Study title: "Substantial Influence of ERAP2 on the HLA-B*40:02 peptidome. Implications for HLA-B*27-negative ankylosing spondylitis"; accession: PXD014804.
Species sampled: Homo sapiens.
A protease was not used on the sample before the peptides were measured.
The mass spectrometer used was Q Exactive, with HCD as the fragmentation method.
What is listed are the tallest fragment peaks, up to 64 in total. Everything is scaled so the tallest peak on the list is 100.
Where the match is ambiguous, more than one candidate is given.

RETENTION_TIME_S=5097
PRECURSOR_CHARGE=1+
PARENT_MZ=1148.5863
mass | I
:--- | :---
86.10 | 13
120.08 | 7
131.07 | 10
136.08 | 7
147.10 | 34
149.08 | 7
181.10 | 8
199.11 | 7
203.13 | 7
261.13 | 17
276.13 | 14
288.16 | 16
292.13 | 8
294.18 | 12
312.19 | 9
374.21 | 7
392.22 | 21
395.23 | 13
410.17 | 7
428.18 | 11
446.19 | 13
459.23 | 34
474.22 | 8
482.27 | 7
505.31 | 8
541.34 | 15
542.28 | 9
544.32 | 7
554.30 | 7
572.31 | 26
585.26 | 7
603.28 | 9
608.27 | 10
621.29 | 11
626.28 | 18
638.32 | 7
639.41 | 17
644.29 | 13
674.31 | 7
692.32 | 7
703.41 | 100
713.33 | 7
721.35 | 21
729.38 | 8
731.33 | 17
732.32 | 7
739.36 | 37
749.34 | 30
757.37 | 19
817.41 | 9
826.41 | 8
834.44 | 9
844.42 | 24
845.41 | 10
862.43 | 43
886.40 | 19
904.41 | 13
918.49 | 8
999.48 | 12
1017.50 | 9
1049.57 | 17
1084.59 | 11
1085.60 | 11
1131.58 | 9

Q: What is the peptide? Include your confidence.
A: TEAGSPTIM[Oxidation]LL
Reliability: 99%

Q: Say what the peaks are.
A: 392.22 (y3) | 505.31 (y4) | 703.41 (y6) | 918.49 (y9) | 446.19 (b5) | 644.29 (b7) | 757.37 (b8) | 904.41 (b9) | 1017.50 (b10) | 374.21 (y3-H2O) | 639.41 (y6-CH4SO) | 428.18 (b5-H2O) | 626.28 (b7-H2O) | 739.36 (b8-H2O) | 886.40 (b9-H2O) | 999.48 (b10-H2O) | 729.38 (a8) | 1084.59 (parent-CH4SO) | 294.18 (internal PTI-H2O) | 312.19 (internal PTI) | 459.23 (internal PTIM[Oxidation]) | 572.31 (internal PTIM[Oxidation]L) | 86.10 (imm(L/I)) | 1085.60 (parent-CH4SO isotope)

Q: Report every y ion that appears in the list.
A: y3, y4, y6 and y9.

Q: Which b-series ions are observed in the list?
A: b5, b7, b8, b9 and b10.

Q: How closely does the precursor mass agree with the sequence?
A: The calculated m/z equals 1148.5868; accordingly, the error equals -0.4 ppm.